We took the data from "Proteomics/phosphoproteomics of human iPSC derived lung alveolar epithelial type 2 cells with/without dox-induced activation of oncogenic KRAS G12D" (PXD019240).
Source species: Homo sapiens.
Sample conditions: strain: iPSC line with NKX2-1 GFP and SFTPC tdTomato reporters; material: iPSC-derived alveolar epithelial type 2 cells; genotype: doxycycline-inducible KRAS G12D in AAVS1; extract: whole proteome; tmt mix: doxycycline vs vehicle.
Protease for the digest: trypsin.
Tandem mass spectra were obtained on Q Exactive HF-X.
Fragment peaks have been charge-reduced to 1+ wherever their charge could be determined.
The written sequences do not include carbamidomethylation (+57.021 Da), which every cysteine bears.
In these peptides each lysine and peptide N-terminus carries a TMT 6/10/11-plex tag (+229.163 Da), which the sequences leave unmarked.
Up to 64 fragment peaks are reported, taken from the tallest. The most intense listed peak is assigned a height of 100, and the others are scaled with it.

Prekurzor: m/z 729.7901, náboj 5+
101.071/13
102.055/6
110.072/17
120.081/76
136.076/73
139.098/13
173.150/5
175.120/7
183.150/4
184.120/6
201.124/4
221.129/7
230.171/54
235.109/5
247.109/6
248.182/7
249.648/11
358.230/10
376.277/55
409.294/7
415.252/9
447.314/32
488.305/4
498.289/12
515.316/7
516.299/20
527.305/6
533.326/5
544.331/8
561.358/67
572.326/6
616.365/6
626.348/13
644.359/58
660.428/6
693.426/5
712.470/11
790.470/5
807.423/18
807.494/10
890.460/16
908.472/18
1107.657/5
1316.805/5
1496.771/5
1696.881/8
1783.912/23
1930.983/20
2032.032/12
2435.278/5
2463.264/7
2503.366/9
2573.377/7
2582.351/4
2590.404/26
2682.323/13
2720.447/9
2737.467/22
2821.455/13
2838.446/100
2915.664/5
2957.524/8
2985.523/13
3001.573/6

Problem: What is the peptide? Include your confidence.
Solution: QGTQYTFSSIEREEYGKLFDFVNAK
Certainty: near certain, 99%

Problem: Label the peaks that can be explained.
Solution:
- 101.07: imm. Q
- 102.06: imm. E
- 120.08: imm. F
- 136.08: imm. Y
- 201.12: int(SI)
- 230.17: tag ion
- 235.11: int(FS)
- 358.23: b1
- 376.28: y1
- 415.25: b2
- 447.31: y2
- 488.31: a3
- 498.29: b3-H2O
- 516.30: b3
- 544.33: y3-NH3
- 561.36: y3
- 616.37: a4
- 626.35: b4-H2O
- 644.36: b4
- 660.43: y4
- 790.47: y5-NH3
- 807.42: b5
- 807.49: y5
- 890.46: b6-H2O
- 908.47: b6
- 2435.28: a17
- 2463.26: b17
- 2503.37: y17
- 2573.38: y18-NH3
- 2590.40: y18
- 2720.45: y19-NH3
- 2737.47: y19
- 2838.45: b20
- 2957.52: a21
- 2985.52: b21
- 3001.57: y21